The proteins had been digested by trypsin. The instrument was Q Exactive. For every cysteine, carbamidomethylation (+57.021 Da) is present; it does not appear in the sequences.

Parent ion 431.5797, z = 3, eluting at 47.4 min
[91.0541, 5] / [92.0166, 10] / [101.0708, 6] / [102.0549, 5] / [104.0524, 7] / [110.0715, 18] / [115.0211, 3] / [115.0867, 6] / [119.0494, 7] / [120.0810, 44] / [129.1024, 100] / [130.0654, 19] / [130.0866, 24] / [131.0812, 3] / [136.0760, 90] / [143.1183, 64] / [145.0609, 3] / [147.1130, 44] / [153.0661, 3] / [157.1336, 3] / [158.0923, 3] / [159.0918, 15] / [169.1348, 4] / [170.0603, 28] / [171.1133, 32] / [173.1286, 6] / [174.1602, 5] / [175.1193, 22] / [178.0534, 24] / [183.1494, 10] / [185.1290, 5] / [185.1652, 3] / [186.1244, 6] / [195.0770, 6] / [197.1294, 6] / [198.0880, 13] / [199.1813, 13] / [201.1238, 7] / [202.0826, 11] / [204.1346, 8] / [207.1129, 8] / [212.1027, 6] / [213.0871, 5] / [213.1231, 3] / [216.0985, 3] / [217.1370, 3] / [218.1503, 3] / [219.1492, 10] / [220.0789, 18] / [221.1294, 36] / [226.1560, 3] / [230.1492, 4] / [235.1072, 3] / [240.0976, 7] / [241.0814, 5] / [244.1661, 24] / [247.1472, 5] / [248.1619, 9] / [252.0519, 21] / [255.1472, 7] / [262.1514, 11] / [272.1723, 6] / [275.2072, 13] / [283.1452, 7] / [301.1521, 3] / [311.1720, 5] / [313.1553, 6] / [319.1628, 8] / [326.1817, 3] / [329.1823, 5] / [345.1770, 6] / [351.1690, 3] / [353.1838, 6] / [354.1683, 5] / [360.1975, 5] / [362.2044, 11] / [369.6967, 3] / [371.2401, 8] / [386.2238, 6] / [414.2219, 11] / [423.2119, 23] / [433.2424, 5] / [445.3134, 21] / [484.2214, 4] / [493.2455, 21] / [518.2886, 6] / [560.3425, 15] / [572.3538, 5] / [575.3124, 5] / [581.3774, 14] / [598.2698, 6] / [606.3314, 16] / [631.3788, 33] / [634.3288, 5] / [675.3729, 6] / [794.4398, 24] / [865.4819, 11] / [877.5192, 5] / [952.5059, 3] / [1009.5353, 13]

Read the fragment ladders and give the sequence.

Neutral precursor mass: 1291.717 Da, from m/z 431.5797 at charge 3+.

The y ions, taken from the C-terminus, build up from water plus a proton (19.018):
y1 147.1130: +128.0952 = K
y2 275.2072: +128.0942 = K
y4 445.3134: +170.1062 = a gap, perhaps A + V, or G + L/I
y5 560.3425: +115.0291 = D
y6 631.3788: +71.0363 = A
y7 794.4398: +163.0610 = Y
y8 865.4819: +71.0421 = A
y9 952.5059: +87.0240 = S
y10 1009.5353: +57.0294 = G
Step from the final y ion to the whole peptide (MH+): 283.19 = an open gap

From these steps alone: {283.19}GSAYAD{170.1062}KK.

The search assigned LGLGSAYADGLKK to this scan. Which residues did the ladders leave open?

283.19 Da is LGL, whose residues add up to 283.190.
170.1062 Da is GL, whose residues add up to 170.106.
Calculated mass 1291.714 Da; observed 1291.717 Da.

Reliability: 99%
Peak identities:
- 147.1130: y1
- 275.2072: y2
- 445.3134: y4
- 560.3425: y5
- 631.3788: y6
- 794.4398: y7
- 865.4819: y8
- 433.2424: y8(2+)
- 952.5059: y9
- 1009.5353: y10
- 171.1133: b2
- 129.1024: y1-H2O
- 130.0866: y1-NH3
- 143.1183: a2
- 198.0880: GSA-H2O internal
- 216.0985: GSA internal
- 329.1823: LGSA internal
- 136.0760: imm Y